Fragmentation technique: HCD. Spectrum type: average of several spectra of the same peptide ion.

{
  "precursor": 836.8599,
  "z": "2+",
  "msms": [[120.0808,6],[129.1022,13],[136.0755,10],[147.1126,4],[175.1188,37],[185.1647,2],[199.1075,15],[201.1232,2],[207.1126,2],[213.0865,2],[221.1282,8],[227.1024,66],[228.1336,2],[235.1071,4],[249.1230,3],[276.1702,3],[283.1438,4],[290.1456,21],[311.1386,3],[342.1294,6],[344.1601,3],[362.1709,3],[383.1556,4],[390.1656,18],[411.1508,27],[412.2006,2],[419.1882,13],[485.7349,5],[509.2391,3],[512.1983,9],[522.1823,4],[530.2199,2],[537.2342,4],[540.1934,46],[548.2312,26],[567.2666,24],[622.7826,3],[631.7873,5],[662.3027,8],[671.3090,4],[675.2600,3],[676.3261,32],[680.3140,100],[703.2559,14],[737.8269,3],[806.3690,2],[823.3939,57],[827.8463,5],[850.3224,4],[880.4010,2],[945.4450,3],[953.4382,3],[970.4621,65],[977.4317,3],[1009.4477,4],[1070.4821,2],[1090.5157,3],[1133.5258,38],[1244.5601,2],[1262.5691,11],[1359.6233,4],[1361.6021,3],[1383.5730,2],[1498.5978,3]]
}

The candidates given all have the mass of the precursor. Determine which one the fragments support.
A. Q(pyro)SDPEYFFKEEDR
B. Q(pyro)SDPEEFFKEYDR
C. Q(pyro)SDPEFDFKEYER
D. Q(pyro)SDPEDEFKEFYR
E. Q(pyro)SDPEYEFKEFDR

A

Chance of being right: 0.99
Assignments:
- immonium F, 120.0808
- immonium Y, 136.0755
- y1, 175.1188
- internal-PE-CO, 199.1075
- internal-DP, 213.0865
- internal-PE, 227.1024
- internal-FK, 276.1702
- internal-YF-CO, 283.1438
- y2, 290.1456
- internal-YF, 311.1386
- internal-DPE, 342.1294
- a4, 383.1556
- internal-PEY, 390.1656
- b4, 411.1508
- y6 2+, 412.2006
- y3, 419.1882
- y7 2+, 485.7349
- a5, 512.1983
- b5-H2O, 522.1823
- y4-H2O, 530.2199
- internal-PEYF, 537.2342
- b5, 540.1934
- y4, 548.2312
- y8 2+, 567.2666
- y9-H2O 2+, 622.7826
- y9 2+, 631.7873
- y10-H2O 2+, 671.3090
- a6, 675.2600
- y5, 676.3261
- y10 2+, 680.3140
- b6, 703.2559
- y11 2+, 737.8269
- y6-NH3, 806.3690
- y6, 823.3939
- p-H2O 2+, 827.8463
- b7, 850.3224
- y7-NH3, 953.4382
- y7, 970.4621
- y8, 1133.5258
- y9-H2O, 1244.5601
- y9, 1262.5691
- y10, 1359.6233
- b11, 1383.5730
- b12, 1498.5978